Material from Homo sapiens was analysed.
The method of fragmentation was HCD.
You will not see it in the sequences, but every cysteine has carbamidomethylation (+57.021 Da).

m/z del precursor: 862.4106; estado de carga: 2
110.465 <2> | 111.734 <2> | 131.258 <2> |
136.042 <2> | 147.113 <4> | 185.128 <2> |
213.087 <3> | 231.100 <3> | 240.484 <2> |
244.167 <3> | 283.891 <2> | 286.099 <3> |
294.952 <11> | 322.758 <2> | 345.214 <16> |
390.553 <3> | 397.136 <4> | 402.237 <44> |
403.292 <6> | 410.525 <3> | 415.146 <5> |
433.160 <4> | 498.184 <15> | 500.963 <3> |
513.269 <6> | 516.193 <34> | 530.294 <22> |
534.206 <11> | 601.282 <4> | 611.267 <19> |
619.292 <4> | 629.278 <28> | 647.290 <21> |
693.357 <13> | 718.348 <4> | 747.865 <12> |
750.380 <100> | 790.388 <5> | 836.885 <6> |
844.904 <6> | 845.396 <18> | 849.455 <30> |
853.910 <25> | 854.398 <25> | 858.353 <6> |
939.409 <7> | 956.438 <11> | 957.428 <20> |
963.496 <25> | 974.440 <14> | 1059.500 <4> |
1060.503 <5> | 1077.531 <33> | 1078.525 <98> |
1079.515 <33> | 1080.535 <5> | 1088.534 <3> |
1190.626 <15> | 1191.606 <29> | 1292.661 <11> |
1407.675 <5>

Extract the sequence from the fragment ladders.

Converting the precursor at m/z 862.4106 (2+) to neutral mass gives 1722.807 Da.

y series, read from the C-terminus, starting from water plus a proton (19.018):
y1 147.113: +128.095 = K
y3 345.214: +198.101 = a gap consistent with P + T
y4 402.237: +57.023 = G
y5 530.294: +128.057 = Q
y6 693.357: +163.063 = Y
y7 750.380: +57.023 = G
y8 849.455: +99.075 = V
y9 963.496: +114.041 = N
y10 1077.531: +114.035 = N
y11 1190.626: +113.095 = L/I
Subtracting the last y ion from MH+: 533.19 = an unassigned stretch

b series from the N-terminal end, starting value H+ (1.007):
b2 231.100: +230.093 = a gap consistent with E + T, or M + V
b4 433.160: +202.060 = a gap consistent with A + M, or D + S
b5 534.206: +101.046 = T
b6 647.290: +113.084 = L/I
b ion 974.440: +327.150 = an unassigned stretch

The steps fix (230.093 Da)(202.060 Da)TLNNVGYQG(198.101 Da)K, where a mass stands for residues that they leave open. L = Leu or Ile.

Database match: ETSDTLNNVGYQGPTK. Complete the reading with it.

230.093 = ET (calculated 230.090)
202.060 = SD (calculated 202.059)
198.101 = PT (calculated 198.100)
The whole peptide comes to 1722.806 Da, against 1722.807 measured.

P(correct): 99%
Fragment annotation:
147.113 y1
213.087 b2-18
231.100 b2
345.214 y3
402.237 y4
415.146 b4-18
433.160 b4
513.269 y5-17
516.193 b5-18
530.294 y5
534.206 b5
619.292 a6
629.278 b6-18
647.290 b6
693.357 y6
750.380 y7
849.455 y8
853.910 prec-17(2+)
858.353 b8-17
956.438 b9-18
957.428 b9-17
963.496 y9
974.440 b9
1060.503 y10-17
1077.531 y10
1190.626 y11